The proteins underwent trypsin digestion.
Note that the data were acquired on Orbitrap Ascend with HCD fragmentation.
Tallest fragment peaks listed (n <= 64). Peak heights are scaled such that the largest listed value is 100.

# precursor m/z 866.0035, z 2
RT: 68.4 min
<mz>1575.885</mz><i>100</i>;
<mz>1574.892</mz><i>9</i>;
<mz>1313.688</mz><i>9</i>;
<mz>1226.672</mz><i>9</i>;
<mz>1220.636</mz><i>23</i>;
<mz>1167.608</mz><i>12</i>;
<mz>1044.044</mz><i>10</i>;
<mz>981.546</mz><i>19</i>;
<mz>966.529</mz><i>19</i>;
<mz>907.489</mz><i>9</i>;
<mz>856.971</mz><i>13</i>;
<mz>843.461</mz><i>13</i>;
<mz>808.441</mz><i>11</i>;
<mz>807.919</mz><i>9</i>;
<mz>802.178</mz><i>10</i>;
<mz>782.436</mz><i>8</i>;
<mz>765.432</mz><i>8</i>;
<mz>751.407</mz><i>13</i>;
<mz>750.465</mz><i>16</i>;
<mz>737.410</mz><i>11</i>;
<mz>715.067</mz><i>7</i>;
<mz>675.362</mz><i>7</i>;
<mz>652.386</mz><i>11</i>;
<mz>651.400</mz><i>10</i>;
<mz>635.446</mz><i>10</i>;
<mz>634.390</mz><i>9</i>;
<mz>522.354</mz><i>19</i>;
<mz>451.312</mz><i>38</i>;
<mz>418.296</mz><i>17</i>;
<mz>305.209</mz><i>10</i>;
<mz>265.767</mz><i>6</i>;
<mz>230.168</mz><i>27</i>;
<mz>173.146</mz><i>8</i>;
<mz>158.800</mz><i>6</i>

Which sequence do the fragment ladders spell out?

Given a precursor m/z of 866.0035 and a charge of 2+, the neutral mass equals 1729.992 Da.

y ladder, read from the C-terminal end, beginning with water plus a proton (19.018):
y1 451.312: +432.294 = K(+304.21)
y? 750.465: +299.153 = a gap, perhaps L/I + W
y? 966.529: +216.064 = a gap, perhaps D + T, or E + S
y? 1226.672: +260.143 = a gap, perhaps F + L/I
y? 1313.688: +87.016 = S
Remaining mass between the last y ion and MH+: 417.31 = L/I with the terminal +304.21

Here is the b series, read from the N-terminus and starting from a proton (1.007):
b1 418.296: +417.289 = L/I with the terminal +304.21
b3 652.386: +234.090 = a gap, perhaps A + Y, or F + S
b? 981.546: +329.160 = an unassigned stretch
b? 1167.608: +186.062 = a gap, perhaps W, or A + D, or E + G
From: last b ion; to: whole peptide (MH+ - H2O); difference: 545.38 = a gap, perhaps K(+304.21) + L/I

The complement of y 1226.672 lies 147.05 from b 652.386: F
The complement of y 966.529 lies 113.09 from b 652.386: L/I
The complement of y 451.312 lies 113.09 from b 1167.608: L/I

These singly charged ions give only part of the sequence: (tmtpro)-LSFL[216.064 Da][186.062 Da]LK(tmtpro). Each L may be isoleucine.

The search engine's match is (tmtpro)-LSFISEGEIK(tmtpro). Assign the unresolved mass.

Gap 216.064 -> SE (216.075)
Gap 186.062 -> GE (186.064)
Peptide mass: 1730.011 Da (calculated).

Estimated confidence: firm, 99%
Assigned peaks: 305.21 = whole tag; 418.30 = b(1); 451.31 = y(1); 634.39 = b(3)-H2O; 652.39 = b(3); 750.47 = y(4); 966.53 = y(6); 981.55 = b(6); 1167.61 = b(8); 1226.67 = y(8); 1313.69 = y(9)